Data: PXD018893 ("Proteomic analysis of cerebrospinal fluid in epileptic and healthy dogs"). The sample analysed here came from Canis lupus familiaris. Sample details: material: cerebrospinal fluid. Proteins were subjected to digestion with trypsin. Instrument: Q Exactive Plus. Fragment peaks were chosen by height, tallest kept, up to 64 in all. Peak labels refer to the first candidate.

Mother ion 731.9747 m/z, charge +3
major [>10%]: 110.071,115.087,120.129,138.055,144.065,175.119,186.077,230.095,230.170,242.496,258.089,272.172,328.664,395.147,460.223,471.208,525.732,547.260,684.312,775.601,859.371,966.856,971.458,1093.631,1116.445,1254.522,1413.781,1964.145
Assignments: H immonium at 110.071, y1 at 175.119, internal-PC(+57.02)-CO at 230.095, whole tag at 230.170, internal-PC(+57.02) at 258.089, y2 at 272.172, internal-HPC(+57.02) at 395.147, b2 at 460.223, b6++ at 471.208, b3 at 547.260, b4 at 684.312, y7 at 859.371, y9 at 1116.445
Call: (+229.16)-DN(+0.98)SHPC(+57.02)HPC(+57.02)PSC(+57.02)NEPR
Match confidence: 0.98
Modifications: a TMT 6/10/11-plex tag on the N-terminus, deamidation on N2, carbamidomethylation on C6, carbamidomethylation on C9 and carbamidomethylation on C12
Theoretical neutral mass: 2192.8989 Da
Precursor mass error: +1.5 ppm
Backbone bonds with an ion: 8 of 15
Order taken from the database: D1-N2, P5-C6, P8-C9, P10-E14